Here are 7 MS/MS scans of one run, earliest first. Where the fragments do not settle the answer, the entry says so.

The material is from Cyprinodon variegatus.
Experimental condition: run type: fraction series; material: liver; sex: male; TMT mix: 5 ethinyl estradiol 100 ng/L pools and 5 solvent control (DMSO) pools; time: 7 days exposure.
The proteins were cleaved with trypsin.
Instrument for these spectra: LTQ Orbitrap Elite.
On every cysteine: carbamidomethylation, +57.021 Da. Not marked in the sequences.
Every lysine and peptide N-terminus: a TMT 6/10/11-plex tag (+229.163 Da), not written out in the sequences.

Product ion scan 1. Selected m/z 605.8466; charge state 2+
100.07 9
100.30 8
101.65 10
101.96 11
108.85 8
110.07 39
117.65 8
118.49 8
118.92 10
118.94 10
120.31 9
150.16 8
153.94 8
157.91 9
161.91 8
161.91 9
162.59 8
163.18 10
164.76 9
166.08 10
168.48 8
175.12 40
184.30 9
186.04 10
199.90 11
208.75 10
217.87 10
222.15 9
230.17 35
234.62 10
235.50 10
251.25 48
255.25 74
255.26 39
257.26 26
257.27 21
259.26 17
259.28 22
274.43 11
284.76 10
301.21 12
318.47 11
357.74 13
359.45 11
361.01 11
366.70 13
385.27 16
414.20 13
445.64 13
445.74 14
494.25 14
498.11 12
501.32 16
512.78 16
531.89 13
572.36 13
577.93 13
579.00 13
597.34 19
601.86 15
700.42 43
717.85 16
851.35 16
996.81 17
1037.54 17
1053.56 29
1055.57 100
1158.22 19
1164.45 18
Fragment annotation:
mz,ion
175.12,y1 +R
301.21,b1 +A
501.32,b3 +LS
572.36,b4 +A
700.42,b5 +Q
494.25,y4-17
110.07,imm. H
230.17,cleaved tag
Possible sequences: {"ALSAQHQAR": "strong"}
PTMs: only the fixed ones
Protein's organism: Cyprinodon variegatus

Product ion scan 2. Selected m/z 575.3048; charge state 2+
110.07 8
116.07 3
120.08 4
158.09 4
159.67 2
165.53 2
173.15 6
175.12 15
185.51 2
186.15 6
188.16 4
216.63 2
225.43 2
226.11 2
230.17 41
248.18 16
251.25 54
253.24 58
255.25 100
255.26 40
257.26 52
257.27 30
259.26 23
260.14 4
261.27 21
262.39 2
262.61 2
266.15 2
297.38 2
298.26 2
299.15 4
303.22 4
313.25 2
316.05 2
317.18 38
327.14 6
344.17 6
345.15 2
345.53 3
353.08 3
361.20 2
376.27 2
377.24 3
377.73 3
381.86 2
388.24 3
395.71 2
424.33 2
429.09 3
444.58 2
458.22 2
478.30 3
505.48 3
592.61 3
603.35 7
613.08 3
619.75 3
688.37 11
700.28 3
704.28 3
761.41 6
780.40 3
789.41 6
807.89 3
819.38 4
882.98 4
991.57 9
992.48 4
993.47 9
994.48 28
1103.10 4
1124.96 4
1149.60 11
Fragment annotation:
mz,ion
175.12,y1 +R
361.20,y2 +W
260.14,y4(2+) +GT
819.38,y7 +GGW
388.24,b2 +TG
688.37,b5 +GWG
789.41,b6 +T
158.09,y1-17
344.17,y2-17
303.22,a1
761.41,a6
1149.60,precursor
230.17,cleaved tag
Possible sequences: {"TGGWGTWR": "strong"}
PTMs: only the fixed ones
Protein's organism: Cyprinodon variegatus

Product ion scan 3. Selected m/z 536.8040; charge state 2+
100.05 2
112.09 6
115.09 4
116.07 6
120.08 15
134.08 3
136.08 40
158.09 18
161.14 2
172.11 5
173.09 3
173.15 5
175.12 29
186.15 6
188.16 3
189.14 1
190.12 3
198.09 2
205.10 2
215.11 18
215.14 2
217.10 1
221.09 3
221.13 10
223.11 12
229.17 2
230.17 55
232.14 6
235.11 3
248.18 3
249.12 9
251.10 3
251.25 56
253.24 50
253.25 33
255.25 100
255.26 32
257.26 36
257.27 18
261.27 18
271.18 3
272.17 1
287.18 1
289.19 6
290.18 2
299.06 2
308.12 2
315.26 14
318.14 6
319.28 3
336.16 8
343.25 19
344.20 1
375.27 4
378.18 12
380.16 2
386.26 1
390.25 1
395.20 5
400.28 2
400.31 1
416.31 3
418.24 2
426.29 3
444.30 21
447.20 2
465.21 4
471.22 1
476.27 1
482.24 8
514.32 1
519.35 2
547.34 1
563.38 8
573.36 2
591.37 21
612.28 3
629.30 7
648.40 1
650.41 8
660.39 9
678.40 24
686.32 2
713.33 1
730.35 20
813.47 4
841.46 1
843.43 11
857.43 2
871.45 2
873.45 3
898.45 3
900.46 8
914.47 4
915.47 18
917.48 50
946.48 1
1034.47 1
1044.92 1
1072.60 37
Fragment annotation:
mz,ion
175.12,y1 +R
232.14,y2 +G
395.20,y3 +Y
482.24,y4 +S
629.30,y5 +F
730.35,y6 +T
343.25,b1 +L
444.30,b2 +T
591.37,b3 +F
678.40,b4 +S
841.46,b5 +Y
158.09,y1-17
215.11,y2-17
378.18,y3-17
465.21,y4-17
612.28,y5-17
713.33,y6-17
426.29,b2-18
573.36,b3-18
660.39,b4-18
315.26,a1
416.31,a2
563.38,a3
650.41,a4
813.47,a5
1072.60,precursor
308.12,int(SYG)
318.14,int(TFS-18)
336.16,int(TFS)
112.09,imm. R-17
120.08,imm. F
136.08,imm. Y
230.17,cleaved tag
Possible sequences: {"LTFSYGR": "very strong"}
PTMs: only the fixed ones

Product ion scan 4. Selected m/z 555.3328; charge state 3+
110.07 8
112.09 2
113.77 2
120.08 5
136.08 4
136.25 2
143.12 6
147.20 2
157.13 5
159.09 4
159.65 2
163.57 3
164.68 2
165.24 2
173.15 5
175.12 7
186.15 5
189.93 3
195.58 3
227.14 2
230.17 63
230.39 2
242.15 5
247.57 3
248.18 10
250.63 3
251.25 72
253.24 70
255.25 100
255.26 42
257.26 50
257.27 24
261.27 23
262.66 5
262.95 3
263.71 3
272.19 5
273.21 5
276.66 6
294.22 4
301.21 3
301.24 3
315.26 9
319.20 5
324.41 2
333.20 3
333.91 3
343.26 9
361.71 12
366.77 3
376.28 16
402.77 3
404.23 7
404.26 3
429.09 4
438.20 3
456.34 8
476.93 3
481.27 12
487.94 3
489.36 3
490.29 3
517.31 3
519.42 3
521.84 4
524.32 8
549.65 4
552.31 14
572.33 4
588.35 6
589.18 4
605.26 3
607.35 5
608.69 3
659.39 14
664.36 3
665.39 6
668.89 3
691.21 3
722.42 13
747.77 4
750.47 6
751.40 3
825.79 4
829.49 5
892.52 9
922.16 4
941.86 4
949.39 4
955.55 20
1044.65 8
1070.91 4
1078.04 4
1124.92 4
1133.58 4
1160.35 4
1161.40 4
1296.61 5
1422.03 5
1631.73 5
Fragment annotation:
mz,ion
175.12,y1 +R
404.23,y4 +GTA
517.31,y5 +L
588.35,y6 +A
659.39,y7 +A
829.49,y9 +GL
481.27,b3 +HGG
552.31,b4 +A
276.66,b4(2+)
665.39,b5 +L
333.20,b5(2+)
722.42,b6 +G
361.71,b6(2+)
892.52,b8 +LG
524.32,a4
549.65,precursor-17(3+)
110.07,imm. H
112.09,imm. R-17
230.17,cleaved tag
Possible sequences: {"HGGALGLGLAALGTAR": "strong"}
PTMs: only the fixed ones
Protein's organism: Cyprinodon variegatus

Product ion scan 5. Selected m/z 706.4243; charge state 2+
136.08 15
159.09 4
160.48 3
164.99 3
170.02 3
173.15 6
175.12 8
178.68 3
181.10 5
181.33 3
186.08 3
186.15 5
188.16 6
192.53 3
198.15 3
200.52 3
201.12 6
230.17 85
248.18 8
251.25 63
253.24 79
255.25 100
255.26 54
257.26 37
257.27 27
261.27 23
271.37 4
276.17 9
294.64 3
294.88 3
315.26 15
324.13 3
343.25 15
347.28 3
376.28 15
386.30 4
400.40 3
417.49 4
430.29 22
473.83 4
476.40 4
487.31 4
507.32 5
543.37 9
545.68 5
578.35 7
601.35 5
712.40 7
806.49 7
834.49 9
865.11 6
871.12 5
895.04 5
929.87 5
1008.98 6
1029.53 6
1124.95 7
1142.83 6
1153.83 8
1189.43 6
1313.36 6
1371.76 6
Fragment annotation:
mz,ion
376.28,y1 +K
507.32,y2 +M
578.35,y3 +A
343.25,b1 +I
430.29,b2 +S
543.37,b3 +I
834.49,b5 +YQ
315.26,a1
806.49,a5
136.08,imm. Y
230.17,cleaved tag
Possible sequences: {"ISIYQAMK": "weak", "LSIYQAMK": "weak"}

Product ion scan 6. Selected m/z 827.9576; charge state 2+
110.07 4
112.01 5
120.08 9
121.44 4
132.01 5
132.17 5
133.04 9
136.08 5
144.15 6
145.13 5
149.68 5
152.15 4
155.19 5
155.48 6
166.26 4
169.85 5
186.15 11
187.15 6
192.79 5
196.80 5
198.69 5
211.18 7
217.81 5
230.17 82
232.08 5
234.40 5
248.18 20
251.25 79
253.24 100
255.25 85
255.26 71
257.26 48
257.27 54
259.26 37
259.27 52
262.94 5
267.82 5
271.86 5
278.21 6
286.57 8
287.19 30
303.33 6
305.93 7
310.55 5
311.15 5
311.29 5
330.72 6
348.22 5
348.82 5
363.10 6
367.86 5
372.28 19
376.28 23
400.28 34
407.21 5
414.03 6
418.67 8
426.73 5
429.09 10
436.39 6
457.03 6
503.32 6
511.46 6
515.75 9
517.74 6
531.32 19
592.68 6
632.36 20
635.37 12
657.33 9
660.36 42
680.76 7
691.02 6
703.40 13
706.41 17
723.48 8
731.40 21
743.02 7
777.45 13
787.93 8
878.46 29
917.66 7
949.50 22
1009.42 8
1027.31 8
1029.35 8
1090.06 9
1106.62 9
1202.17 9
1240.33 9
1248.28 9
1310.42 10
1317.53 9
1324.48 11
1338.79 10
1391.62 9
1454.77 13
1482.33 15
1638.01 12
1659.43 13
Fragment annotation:
mz,ion
376.28,y1 +K
635.37,y3 +CV
706.41,y4 +A
777.45,y5 +A
287.19,b1 +G
400.28,b2 +L
531.32,b3 +M
660.36,b4 +E
731.40,b5 +A
878.46,b6 +F
949.50,b7 +A
372.28,a2
503.32,a3
632.36,a4
703.40,a5
120.08,imm. F
133.04,imm. C(cam)
230.17,cleaved tag
Possible sequences: {"GLMEAFAACVK": "very strong"}
PTMs: only the fixed ones
Protein's organism: Cyprinodon variegatus

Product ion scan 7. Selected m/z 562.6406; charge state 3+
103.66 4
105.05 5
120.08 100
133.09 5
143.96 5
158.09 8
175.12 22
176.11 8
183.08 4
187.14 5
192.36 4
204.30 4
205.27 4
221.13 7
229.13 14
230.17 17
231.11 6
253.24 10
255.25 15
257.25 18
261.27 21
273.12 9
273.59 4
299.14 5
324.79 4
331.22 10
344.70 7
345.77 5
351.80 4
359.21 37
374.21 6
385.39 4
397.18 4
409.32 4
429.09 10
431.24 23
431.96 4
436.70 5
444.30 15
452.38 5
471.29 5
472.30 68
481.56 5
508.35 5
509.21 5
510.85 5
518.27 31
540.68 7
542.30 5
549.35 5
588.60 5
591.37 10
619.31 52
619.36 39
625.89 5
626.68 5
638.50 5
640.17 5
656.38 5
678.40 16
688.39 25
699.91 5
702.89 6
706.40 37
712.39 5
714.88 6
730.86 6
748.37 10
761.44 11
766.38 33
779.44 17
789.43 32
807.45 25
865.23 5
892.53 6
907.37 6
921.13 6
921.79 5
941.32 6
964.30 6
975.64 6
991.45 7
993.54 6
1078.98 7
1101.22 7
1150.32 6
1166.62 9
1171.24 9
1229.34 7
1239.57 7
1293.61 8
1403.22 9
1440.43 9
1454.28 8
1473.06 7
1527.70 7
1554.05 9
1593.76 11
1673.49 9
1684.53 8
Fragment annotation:
mz,ion
175.12,y1 +R
374.21,y3 +QA
431.24,y4 +G
518.27,y5 +S
619.31,y6 +T
766.38,y7 +F
359.21,b1 +E
472.30,b2 +L
619.36,b3 +F
706.40,b4 +S
807.45,b5 +T
158.09,y1-17
229.13,y2-17
748.37,y7-18
688.39,b4-18
789.43,b5-18
331.22,a1
444.30,a2
591.37,a3
678.40,a4
779.44,a5
273.12,int(SGQ)
120.08,imm. F
230.17,cleaved tag
Possible sequences: {"ELFSTLFTSGQAR": "very strong"}
PTMs: only the fixed ones